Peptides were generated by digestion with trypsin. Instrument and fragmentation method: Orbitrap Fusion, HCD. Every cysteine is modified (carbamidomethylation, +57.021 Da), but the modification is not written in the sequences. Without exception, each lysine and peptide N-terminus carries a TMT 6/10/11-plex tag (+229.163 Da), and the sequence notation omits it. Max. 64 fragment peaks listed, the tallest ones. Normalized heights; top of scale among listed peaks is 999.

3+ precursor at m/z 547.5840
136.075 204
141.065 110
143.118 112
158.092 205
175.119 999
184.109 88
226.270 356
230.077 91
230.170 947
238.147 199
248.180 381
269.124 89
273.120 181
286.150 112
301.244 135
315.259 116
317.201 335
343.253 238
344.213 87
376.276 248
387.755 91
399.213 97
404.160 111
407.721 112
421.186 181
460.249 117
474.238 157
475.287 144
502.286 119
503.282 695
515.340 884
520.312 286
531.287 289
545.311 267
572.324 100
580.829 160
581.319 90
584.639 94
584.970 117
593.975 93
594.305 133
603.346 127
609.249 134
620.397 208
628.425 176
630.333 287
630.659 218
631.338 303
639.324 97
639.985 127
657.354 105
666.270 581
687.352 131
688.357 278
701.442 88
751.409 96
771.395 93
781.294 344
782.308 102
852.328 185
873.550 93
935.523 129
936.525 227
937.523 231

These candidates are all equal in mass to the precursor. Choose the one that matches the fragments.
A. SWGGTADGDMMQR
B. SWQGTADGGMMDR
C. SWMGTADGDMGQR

B, namely SWQGTADGGMMDR. b and y ions that find a matching peak: 4 for A, 10 for B and 3 for C.

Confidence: secure
What each peak is:
y1+: 175.119
intact tag: 230.170
b2+: 503.282
y6+: 666.270
y7+: 781.294
b1+: 317.201
b3+: 631.338
b4+: 688.357
y1-NH3+: 158.092
y8+: 852.328
y3+: 421.186
y2-NH3+: 273.120
a2+: 475.287
y5+: 609.249
a3+: 603.346
y3-NH3+: 404.160
b5-H2O+: 771.395
int DGG: 230.077